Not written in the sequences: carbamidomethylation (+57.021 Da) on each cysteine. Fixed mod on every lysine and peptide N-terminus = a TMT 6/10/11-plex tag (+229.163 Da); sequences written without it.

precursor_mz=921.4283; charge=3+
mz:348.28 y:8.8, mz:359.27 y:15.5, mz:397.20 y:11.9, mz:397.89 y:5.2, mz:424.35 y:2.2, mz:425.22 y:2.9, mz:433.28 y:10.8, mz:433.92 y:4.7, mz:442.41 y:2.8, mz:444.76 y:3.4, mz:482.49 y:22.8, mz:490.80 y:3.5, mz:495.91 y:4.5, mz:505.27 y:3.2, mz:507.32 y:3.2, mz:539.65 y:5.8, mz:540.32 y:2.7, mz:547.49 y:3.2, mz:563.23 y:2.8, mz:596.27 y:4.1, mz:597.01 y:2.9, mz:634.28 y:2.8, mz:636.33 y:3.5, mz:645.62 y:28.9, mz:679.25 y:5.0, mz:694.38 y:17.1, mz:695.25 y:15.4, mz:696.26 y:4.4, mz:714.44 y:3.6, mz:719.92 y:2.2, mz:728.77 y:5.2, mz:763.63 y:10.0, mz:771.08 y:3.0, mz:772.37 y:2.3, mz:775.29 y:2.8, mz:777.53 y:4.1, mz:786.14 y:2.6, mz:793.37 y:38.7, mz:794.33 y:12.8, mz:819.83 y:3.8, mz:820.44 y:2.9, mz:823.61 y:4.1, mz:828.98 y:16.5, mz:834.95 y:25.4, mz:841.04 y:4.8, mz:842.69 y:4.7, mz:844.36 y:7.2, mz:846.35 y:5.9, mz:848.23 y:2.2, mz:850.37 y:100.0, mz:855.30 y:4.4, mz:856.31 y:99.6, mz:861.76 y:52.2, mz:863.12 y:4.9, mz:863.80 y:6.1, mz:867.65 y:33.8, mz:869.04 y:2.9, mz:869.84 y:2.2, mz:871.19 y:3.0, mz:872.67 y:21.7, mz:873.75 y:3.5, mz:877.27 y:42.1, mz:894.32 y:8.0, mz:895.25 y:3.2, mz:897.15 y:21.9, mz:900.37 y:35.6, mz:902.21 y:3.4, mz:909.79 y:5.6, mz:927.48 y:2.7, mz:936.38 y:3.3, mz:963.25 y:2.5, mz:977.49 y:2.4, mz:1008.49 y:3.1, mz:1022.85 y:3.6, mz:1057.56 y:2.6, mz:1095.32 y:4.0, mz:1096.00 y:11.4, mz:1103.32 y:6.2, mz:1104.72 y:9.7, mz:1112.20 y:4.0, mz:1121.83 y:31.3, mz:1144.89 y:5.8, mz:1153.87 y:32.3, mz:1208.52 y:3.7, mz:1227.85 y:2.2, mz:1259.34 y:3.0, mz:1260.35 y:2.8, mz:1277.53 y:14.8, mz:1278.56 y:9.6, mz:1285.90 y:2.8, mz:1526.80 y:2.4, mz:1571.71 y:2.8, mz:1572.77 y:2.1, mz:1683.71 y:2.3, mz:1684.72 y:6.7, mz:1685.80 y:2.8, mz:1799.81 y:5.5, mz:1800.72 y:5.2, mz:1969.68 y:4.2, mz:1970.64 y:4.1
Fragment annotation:
359.27	y3 +PSR
540.32	y4 +T[Phospho]
482.49	y8++
694.38	y12++
505.27	b3 +AGM[Oxidation]
1008.49	b8
1121.83	b9 +I
1208.52	b10 +S
1571.71	b13 +S[Phospho]PV
1684.72	b14 +L
1799.81	b15 +D
900.37	b15++
1112.20	b19++
442.41	y4-H3PO4
348.28	y6-H3PO4++
433.28	y8-H3PO4++
490.80	y9-H3PO4++
547.49	y10-H3PO4++
772.37	y14-H3PO4++
828.98	y15-H3PO4++
872.67	y16-H3PO4++
1104.72	b9-NH3
1277.53	b11-H3PO4
1153.87	b20-H3PO4++
397.20	y6++ or b6++
645.62	y12-H3PO4++ or y11++
793.37	y6 or b6
1278.56	b11-H3PO4 M+1
1572.77	b13 M+1
1685.80	b14 M+1
1800.72	b15 M+1
Sequence: AGM[Oxidation]SSNQSISS[Phospho]PVLDAVPRT[Phospho]PSR
Reliability: probable, 85%
Alternatives: AGM[Oxidation]SSNQSISS[Phospho]PVLDAVPRTPS[Phospho]R (outside chance, 15%)
Positional isomers that this scan does not fully resolve.
PTMs: oxidation on M3, phosphorylation on S11 and phosphorylation on T20 | Elemental formula: C105[13C]4H187N32[15N]O44P2S | Theoretical neutral mass: 2761.2710 Da | From protein: Serine/arginine repetitive matrix protein 2 (SRRM2, Q9UQ35) | Protein positions: 1394-1416 | Protein's organism: Homo sapiens | Precursor neutral mass: 2761.263 Da | Order not fixed by the main ion series: A1-M3, S4-S8, P12-V13, A16-R19, P21-R23

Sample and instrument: Sample: Homo sapiens. Sample details: strain: HEK293T; material: cells; extract: phosphopeptide enrichment (Fe-NTA); fraction: 4. The sample was digested using trypsin. The fragmentation method was CID, and the measurements were made on Orbitrap Fusion Lumos. Low-resolution MS/MS; allow 0.5 m/z on fragment masses.